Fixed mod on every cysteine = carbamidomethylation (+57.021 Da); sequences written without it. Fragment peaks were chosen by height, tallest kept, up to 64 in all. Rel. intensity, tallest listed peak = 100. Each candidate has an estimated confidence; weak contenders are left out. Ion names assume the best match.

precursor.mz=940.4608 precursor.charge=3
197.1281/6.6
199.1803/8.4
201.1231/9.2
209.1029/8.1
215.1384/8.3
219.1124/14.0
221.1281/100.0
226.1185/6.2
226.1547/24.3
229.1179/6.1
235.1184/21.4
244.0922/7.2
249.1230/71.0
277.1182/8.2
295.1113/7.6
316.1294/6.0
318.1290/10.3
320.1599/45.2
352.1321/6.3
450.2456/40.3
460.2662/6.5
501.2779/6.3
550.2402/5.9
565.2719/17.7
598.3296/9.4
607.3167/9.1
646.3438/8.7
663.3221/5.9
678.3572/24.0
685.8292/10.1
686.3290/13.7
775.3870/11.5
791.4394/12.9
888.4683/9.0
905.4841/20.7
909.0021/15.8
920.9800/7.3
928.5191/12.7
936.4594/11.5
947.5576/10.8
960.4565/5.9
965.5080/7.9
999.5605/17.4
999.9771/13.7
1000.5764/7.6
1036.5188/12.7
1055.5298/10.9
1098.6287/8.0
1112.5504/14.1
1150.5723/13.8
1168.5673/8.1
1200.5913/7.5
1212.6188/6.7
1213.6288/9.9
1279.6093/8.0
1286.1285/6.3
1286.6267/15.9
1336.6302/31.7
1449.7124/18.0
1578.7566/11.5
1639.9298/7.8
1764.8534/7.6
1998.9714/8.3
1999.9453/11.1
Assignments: y3 (450.25), y4 (565.27), y5 (678.36), y6 (791.44), y7 (905.48), y8 (1036.52), y9 (1150.57), y10 (1279.61), y11 (1336.63), y12 (1449.71), y13 (1578.76), y16++ (999.98), y18++ (1112.55), y21++ (1286.13), b2 (249.12), b3 (320.16), b9 (1055.53), b11++ (685.83), y19-NH3++ (1168.57), a2 (221.13), int. LD-CO (201.12), int. FA (219.11), int. PK (226.15), int. LD (229.12), int. PH (235.12), int. EN (244.09), int. FE (277.12), int. WE (316.13), int. PKPH (460.27), int. PHWE (550.24), int. PKPHW (646.34), int. PHWEI (663.32), int. PKPHWE (775.39), b11++ iso1 (686.33), y21++ iso1 (1286.63)
Assignment: TFAFEPKPHWEIGENMNILDFQR
Chance of being right: 0.99
Modified residues: none | Chemical formula: C130H187N33O36S | Monoisotopic mass: 2818.3537 Da | Explained intensity: 72% | Organism: Coprothermobacter proteolyticus

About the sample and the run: Conditions of this sample: organism: SEM1b microbial consortium (Ruminiclostridium thermocellum, Coprothermobacter proteolyticus, Methanothermobacter thermautotrophicus and others); material: cells from culture; medium: spruce cellulose medium; time: 13 h. Proteins were proteolysed with trypsin. Tandem mass spectra were obtained on Q Exactive by means of HCD fragmentation.